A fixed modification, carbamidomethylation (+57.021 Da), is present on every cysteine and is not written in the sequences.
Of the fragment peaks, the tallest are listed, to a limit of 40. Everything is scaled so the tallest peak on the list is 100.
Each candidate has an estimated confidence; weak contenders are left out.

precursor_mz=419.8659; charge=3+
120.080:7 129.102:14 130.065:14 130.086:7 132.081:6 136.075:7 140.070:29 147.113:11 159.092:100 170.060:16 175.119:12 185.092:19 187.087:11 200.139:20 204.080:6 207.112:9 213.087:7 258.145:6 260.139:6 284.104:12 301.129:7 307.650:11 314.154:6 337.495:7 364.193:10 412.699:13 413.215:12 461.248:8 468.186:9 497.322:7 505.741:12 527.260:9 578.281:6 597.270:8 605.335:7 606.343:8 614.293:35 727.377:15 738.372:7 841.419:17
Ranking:
1. ETWNLSNHEK, probability 0.99
Intensity explained: 58% | Bonds covered: 6 of 9 | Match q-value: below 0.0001 | Organism: Homo sapiens | Residues the ladder does not order: E1-W3, H8-E9
Interpreted peaks:
159.092,imm. W
614.293,y(5)
841.419,y(7)
727.377,y(6)
129.102,y(1)-H2O
412.699,y(7)-NH3^2
505.741,y(8)-NH3^2
413.215,y(3)
147.113,y(1)
307.650,y(5)^2
364.193,y(6)^2
468.186,int SNHE
527.260,y(4)
207.112,y(3)^2
597.270,y(5)-NH3
301.129,int WN
130.086,y(1)-NH3
213.087,b(2)-H2O
258.145,y(2)-H2O

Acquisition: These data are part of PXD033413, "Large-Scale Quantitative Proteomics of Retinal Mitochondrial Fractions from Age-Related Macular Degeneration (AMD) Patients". The sample was sourced from Homo sapiens. Recorded for this sample: material: retinal pigment epithelium, organelle-enriched fraction; clinical group: early AMD (Minnesota Grading System stage 2). Peptides were produced with trypsin as the protease. Data acquired on Orbitrap Fusion Lumos.